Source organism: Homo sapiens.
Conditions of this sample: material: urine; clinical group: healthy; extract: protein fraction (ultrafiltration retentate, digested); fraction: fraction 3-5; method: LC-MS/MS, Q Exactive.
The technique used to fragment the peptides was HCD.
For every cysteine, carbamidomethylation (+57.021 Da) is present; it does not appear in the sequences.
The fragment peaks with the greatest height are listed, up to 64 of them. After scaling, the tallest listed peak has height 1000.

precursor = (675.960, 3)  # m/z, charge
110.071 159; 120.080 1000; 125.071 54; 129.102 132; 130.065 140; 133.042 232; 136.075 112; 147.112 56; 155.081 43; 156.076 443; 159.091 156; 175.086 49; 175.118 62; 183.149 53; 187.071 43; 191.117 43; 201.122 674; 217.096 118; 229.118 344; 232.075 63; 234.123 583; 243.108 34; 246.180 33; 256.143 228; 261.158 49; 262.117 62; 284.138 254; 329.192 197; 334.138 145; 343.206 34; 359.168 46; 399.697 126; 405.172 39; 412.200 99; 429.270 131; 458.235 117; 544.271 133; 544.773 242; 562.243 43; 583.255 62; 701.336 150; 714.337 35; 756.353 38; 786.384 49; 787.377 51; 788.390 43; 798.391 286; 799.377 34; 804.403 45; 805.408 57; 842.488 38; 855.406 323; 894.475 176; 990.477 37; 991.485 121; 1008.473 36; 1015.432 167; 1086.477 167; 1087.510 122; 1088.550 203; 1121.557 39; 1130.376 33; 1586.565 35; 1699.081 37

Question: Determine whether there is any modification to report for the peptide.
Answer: Nope.

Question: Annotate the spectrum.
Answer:
175.118 y1
329.192 y3
458.235 y4
701.336 y6
798.391 y7
399.697 y7++
855.406 y8
1015.432 y9
1086.477 y10
229.118 b2
562.243 b5
201.122 a2
155.081 int(GP)
187.071 int(DA)
232.075 int(AC)
261.158 int(LF)
334.138 int(FDA)
405.172 int(DAFA)
120.080 Imm-F
133.042 Imm-C(cam)
159.091 Imm-W

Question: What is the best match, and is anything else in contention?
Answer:
1. DLFDAFACACGPGWEGPR: almost certain, 99%

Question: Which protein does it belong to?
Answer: Protein crumbs homolog 2 (CRB2, Q5IJ48), residues 1073 to 1090.